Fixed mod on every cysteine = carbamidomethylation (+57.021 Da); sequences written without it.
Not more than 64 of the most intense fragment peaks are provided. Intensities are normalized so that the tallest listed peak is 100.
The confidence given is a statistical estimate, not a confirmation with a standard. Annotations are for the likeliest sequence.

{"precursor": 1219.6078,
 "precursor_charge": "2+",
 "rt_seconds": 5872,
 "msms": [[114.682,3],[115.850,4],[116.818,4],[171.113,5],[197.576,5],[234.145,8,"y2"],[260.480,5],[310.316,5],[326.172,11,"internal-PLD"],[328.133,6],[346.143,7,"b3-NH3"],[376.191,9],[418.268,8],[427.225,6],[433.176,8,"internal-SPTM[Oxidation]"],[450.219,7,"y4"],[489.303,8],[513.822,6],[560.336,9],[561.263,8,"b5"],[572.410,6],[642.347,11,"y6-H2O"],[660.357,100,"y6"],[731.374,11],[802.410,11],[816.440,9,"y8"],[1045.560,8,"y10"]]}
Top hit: QFSPTM[Oxidation]SPTLSSITQGVPLDTSK (good)
Modified residues: oxidation on M6
Monoisotopic mass: 2437.2047 Da
Precursor error: -1.5 ppm
Bonds covered: 6 of 22
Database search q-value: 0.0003
From protein: CREB-regulated transcription coactivator 2 (CRTC2, Q53ET0)
Position in protein: 454-476
Neutral mass: 2437.201 Da

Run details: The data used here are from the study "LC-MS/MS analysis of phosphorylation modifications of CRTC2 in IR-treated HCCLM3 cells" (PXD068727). Sample source (organism): Homo sapiens. The sample: strain: HCCLM3; material: cells; treatment: ionizing irradiation; extract: CRTC2 pull-down, tryptic digest. Protein digestion was performed with trypsin. Measured on Orbitrap Eclipse (HCD).